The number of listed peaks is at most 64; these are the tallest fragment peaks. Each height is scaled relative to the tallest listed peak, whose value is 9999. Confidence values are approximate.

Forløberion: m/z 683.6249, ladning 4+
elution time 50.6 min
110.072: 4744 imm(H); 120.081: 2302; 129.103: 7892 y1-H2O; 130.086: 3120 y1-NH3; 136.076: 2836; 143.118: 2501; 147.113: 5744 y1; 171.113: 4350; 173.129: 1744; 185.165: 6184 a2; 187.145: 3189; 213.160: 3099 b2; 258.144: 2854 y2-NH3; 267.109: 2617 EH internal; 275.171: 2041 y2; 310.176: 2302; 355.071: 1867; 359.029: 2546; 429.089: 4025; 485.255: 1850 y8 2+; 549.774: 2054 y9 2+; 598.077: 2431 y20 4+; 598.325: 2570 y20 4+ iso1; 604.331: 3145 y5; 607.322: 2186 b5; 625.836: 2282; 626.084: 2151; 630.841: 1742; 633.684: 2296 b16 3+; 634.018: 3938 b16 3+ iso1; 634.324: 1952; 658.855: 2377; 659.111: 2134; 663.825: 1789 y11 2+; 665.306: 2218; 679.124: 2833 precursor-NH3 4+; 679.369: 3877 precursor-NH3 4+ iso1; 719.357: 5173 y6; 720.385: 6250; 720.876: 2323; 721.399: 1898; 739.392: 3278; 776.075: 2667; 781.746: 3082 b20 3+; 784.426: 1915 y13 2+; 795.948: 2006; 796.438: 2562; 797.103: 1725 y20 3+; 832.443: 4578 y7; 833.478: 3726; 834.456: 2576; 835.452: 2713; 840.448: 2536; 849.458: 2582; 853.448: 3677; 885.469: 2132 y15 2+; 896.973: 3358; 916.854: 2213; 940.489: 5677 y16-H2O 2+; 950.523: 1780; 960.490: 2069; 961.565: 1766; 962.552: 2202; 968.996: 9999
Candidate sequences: {"VLEHQLLQTTKLVEEHLDSEIQK with an M+1 precursor": "90%"}
PTMs: none
Calculated mass: 2729.4600 Da
Bonds covered: 14 of 22
Protein: Thioredoxin domain-containing protein 9 (TXNDC9, O14530)
Protein positions: 13-35
Residues the ladder does not order: V1-L2, H4-Q5, L6-Q8, K11-L12, V13-E14, S19-E20

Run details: The sample is from Homo sapiens. Digestion was done with trypsin. Fragment ions were generated by HCD.